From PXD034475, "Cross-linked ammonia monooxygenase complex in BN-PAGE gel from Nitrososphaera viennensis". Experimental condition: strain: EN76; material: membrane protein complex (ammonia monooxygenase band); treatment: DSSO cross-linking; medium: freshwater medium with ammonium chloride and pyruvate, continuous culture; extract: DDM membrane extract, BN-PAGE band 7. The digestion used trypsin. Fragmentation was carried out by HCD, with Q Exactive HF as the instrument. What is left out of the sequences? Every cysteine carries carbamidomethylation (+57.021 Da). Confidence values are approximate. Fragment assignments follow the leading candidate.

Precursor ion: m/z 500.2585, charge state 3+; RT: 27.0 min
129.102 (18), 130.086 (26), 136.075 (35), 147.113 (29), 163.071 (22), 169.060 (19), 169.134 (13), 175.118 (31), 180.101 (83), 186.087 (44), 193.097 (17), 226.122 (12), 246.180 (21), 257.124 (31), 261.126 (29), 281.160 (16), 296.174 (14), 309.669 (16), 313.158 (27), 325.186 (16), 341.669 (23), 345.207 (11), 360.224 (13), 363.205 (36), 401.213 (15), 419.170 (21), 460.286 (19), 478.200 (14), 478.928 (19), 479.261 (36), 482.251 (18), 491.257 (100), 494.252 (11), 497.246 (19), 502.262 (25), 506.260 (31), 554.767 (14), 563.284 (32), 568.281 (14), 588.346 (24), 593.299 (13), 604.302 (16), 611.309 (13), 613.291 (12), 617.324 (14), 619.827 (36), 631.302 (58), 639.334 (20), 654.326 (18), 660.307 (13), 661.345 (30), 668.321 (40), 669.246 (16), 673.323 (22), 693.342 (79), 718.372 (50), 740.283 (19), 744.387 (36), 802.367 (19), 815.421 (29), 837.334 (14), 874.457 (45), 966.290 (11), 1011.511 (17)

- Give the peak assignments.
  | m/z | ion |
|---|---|
| 147.11 | y1 |
| 246.18 | y2 |
| 360.22 | y3 |
| 617.32 | y5 |
| 718.37 | y6 |
| 874.46 | y8 |
| 506.26 | y9^2 |
| 563.28 | y10^2 |
| 619.83 | y11^2 |
| 693.34 | y12^2 |
| 261.13 | b2 |
| 313.16 | b5^2 |
| 341.67 | b6^2 |
| 129.10 | y1-H2O |
| 130.09 | y1-NH3 |
| 554.77 | y10-NH3^2 |
| 611.31 | y11-NH3^2 |
| 661.35 | y12-CH4SO^2 |
| 497.25 | b9-H2O^2 |
| 668.32 | b12-NH3^2 |
| 478.93 | parent-CH4SO^3 |
| 494.25 | parent-H2O^3 |

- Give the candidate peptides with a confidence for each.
  IM[Oxidation]INHGVTEQNVK
Conf.: 99%

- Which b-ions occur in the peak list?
  b2, b5 and b6.

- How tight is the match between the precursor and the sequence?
  The calculated m/z is 500.2609, so the error is -4.9 ppm.

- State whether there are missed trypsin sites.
  Count: 0.

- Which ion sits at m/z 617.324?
  The peak at m/z 617.324 comes from y5, that is, the last 5 residues (EQNVK), charge 1+.